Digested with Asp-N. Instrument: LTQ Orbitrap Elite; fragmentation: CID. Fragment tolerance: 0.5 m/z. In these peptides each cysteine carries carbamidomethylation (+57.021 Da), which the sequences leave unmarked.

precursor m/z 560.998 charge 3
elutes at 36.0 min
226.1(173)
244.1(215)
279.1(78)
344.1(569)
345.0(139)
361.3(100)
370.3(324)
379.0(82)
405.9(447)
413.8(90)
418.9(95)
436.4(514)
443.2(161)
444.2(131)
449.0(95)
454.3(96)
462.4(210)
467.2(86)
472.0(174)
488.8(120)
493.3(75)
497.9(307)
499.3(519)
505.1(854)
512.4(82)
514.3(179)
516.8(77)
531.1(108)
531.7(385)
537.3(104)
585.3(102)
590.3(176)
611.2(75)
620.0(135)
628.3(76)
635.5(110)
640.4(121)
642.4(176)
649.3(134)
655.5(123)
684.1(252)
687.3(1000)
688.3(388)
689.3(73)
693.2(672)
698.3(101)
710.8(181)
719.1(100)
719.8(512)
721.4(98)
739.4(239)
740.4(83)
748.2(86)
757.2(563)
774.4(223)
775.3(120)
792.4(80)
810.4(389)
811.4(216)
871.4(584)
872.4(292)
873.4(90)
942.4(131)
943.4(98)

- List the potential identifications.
  APKSKKVAPSPFAQPK
Match confidence: 99%
Other contenders: none in contention

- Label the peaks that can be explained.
  - y2-18, 226.1
- y2, 244.1
- b3-18, 279.1
- y6^2, 344.1
- b7^2, 370.3
- b8^2, 405.9
- y8^2, 436.4
- y4, 443.2
- b9^2, 454.3
- y9^2, 472.0
- b10-18^2, 488.8
- b10^2, 497.9
- y14^3, 505.1
- b11-18^2 or y15^3, 537.3
- y11^2, 585.3
- y5, 590.3
- b12^2, 620.0
- b6 or y12-18^2, 640.4
- y12^2, 649.3
- b13^2, 655.5
- y6, 687.3
- y6+i, 688.3
- y13^2, 693.2
- b14^2, 719.8
- b7-18, 721.4
- b7, 739.4
- b7+i, 740.4
- y14^2, 757.2
- y7, 774.4
- y7+i, 775.3
- b8-18, 792.4
- b8, 810.4
- b8+i, 811.4
- y8, 871.4
- y8+i, 872.4
- y9, 942.4
- y9+i, 943.4

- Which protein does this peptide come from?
  Large ribosomal subunit protein eL8 (rpl8, O13672), residues 2 to 17.

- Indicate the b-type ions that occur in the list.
  b7, b8, b9, b10, b12, b13 and b14.

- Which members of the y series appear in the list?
  y2, y4, y5, y6, y7, y8, y9, y11, y12, y13 and y14.

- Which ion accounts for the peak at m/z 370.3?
  m/z 370.3 = b7^2; the first 7 residues (APKSKKV), charge 2+.